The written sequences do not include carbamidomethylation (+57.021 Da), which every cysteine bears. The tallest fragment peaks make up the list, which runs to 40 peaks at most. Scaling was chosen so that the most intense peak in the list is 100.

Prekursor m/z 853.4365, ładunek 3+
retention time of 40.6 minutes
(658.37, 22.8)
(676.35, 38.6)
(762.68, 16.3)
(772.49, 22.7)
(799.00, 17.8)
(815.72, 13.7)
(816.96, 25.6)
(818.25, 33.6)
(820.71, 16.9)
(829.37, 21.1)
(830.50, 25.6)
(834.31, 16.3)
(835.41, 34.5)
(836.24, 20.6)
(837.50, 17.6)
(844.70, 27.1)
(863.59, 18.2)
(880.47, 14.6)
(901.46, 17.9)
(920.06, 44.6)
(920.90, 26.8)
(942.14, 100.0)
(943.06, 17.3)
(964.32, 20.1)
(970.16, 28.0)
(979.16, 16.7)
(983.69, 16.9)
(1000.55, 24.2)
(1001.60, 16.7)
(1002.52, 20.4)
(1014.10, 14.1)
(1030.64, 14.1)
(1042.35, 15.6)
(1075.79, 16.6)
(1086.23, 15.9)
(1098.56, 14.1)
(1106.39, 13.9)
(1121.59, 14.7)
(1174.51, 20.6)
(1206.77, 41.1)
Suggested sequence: GTSTETVPNANVSGGSVVADLN(deam)GLAVK
Confidence: highly likely, 85%
PTMs: deamidation on N22
Calculated mass: 2557.2871 Da
Error: +0.2 ppm
Matched intensity: 41%
Bond coverage: 8 of 26
Order taken from the database: G1-E5, T6-V7, P8-V17, D20-L21, N22-L24, A25-V26
Peak labels: 830.50 [y(8)], 901.46 [y(9)], 1000.55 [y(10)], 942.14 [y(20)++], 1042.35 [y(22)++], 676.35 [b(7)], 829.37 [b(18)++], 979.16 [b(21)++], 1121.59 [b(24)++], 1206.77 [b(26)++], 970.16 [b(21)-H2O++], 658.37 [b(14)++ or b(7)-H2O], 1001.60 [y(10) isotope]

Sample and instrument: The sample was taken from Equus caballus. Digestion was done with trypsin. The instrument used was Orbitrap Fusion. Fragment masses are of low resolution, good to about 0.5 m/z.